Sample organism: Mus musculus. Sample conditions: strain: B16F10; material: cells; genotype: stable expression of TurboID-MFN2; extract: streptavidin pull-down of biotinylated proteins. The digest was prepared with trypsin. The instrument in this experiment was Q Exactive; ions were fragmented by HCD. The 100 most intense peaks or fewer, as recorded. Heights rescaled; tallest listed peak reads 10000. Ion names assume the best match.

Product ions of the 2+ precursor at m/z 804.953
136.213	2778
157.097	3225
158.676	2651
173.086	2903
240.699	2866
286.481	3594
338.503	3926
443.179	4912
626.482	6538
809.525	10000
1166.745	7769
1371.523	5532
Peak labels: 157.097 a2 | 443.179 b4 | 809.525 y7 | 1166.745 y10
Candidate: SPEEPLFPTPLLLR
Confidence: low
Neutral mass: 1607.891 Da